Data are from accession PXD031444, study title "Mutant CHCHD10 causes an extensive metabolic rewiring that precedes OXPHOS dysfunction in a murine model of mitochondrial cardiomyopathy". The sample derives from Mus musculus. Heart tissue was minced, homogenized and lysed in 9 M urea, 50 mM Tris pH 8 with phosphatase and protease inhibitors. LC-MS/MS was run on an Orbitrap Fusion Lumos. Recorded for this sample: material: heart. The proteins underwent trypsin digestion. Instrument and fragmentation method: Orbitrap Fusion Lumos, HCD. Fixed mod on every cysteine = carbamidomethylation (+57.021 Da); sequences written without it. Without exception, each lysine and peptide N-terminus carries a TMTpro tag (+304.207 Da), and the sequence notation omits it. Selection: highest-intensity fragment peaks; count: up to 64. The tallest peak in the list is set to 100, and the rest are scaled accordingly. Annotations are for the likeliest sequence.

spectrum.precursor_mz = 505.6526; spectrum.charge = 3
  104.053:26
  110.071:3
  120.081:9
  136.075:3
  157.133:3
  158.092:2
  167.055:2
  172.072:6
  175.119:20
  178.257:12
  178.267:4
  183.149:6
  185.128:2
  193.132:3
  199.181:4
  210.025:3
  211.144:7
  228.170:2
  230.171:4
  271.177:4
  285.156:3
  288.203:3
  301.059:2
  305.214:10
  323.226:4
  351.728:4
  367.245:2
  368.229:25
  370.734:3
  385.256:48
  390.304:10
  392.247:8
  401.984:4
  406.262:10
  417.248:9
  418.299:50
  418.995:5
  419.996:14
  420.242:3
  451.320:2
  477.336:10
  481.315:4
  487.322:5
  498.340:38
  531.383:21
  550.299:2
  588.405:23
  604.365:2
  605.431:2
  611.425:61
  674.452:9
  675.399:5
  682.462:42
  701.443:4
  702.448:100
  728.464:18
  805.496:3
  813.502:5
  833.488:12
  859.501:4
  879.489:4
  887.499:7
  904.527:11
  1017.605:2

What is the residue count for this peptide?
Peptide length = 11 residues.

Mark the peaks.
702.448 → b4
611.425 → y5
418.299 → b1
385.256 → y3
682.462 → y6
498.340 → y4
104.053 → Imm-M
368.229 → y3-NH3
588.405 → b3
531.383 → b2
175.119 → y1
833.488 → b5
904.527 → b6
390.304 → a1
305.214 → whole tag
674.452 → a4
887.499 → b6-NH3
211.144 → int LP
172.072 → int GN
183.149 → int LP-CO
813.502 → y7
481.315 → y4-NH3
271.177 → y2-NH3
193.132 → y3^2
805.496 → a5
157.133 → int AL-CO
288.203 → y2
285.156 → int IGN
158.092 → y1-NH3
1017.605 → b7
367.245 → y3-H2O
185.128 → int AL

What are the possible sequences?
* LIGNMALLPLR - 0.99

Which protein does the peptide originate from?
Actin-related protein 2/3 complex subunit 3 (Arpc3, Q9JM76), residues 15 to 25.

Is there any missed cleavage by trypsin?
None.